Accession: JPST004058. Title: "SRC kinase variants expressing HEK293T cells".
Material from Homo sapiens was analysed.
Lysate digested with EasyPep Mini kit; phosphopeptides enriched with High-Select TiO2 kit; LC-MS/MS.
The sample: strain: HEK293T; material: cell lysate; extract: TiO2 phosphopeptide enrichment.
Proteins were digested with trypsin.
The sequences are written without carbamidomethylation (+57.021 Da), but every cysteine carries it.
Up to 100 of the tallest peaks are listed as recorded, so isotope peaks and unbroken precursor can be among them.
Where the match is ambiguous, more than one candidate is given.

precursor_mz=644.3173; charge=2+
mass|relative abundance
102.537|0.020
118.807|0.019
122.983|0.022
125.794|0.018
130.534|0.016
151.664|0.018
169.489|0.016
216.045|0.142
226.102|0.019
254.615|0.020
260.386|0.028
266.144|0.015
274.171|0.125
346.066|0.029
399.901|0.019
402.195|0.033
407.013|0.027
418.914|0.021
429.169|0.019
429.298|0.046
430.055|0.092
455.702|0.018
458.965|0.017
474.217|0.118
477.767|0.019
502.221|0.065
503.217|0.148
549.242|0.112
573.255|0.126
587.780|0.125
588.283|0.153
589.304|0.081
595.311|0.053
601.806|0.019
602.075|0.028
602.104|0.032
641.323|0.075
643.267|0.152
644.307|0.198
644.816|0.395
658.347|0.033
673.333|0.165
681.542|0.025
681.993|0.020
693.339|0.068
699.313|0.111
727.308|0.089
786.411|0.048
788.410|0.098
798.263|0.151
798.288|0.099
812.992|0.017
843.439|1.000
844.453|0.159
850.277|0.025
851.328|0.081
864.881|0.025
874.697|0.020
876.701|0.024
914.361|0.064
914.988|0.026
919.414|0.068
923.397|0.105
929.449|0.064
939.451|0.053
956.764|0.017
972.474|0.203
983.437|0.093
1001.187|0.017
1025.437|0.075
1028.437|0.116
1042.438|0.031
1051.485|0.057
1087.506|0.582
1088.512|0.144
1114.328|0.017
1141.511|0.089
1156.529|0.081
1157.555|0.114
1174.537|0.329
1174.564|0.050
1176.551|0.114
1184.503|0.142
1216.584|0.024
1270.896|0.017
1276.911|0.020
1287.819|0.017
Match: ISDEGIAY(+79.97)LVK - firm
Modified residues: phosphorylation on Y8
Intensity explained: 41%
Bonds covered: 8 of 10
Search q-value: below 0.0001
Species: Homo sapiens
Order taken from the database: A7-L9
Peak annotations: a(5) at 474.217 | b(5) at 502.221 | y(10)++ at 587.780 | y(10)++ 13C at 588.283 | y(5) at 673.333 | y(6) at 786.411 | y(7) at 843.439 | y(8) at 972.474 | b(9) at 1042.438 | y(9) at 1087.506 | y(9) 13C at 1088.512 | b(10) at 1141.511 | y(10)-H2O at 1156.529 | y(10) at 1174.537